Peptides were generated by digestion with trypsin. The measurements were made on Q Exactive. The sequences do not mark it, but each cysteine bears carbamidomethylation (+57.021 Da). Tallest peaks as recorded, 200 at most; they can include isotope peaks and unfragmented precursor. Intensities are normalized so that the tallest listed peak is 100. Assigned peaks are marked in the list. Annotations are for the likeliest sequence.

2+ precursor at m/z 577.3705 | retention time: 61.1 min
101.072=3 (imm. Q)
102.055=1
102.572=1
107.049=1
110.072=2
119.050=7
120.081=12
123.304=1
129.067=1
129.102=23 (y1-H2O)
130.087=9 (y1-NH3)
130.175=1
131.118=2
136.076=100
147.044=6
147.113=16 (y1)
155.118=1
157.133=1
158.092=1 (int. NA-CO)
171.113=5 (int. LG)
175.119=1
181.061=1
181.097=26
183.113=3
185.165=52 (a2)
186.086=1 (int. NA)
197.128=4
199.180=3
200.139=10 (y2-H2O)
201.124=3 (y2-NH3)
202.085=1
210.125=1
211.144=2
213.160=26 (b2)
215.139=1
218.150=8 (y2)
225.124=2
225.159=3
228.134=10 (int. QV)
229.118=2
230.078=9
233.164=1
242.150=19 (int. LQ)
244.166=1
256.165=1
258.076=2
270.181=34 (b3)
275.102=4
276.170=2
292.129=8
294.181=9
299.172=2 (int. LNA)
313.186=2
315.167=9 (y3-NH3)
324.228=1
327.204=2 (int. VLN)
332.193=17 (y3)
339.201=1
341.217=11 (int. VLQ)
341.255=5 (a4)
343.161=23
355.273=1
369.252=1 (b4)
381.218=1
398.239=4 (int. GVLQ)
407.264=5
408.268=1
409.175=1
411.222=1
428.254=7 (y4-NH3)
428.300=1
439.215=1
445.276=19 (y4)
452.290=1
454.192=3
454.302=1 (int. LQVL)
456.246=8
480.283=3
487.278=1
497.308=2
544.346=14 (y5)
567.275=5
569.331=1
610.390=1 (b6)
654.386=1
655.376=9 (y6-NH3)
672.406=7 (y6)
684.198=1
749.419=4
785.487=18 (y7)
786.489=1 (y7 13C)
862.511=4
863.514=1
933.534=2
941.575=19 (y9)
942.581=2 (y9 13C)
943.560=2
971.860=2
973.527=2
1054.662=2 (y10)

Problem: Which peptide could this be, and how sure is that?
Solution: VLGVLQVLNAK, 99%

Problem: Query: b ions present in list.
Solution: b2, b3, b4 and b6.

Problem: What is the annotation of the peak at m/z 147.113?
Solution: The signal at m/z 147.113 corresponds to y1, namely the last residue (K), charge 1+.

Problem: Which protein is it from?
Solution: HD domain protein (TPHV1_80075, A0A0B7H099, Treponema phagedenis), residues 150 to 160.

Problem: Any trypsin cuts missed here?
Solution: Missed cleavages: none.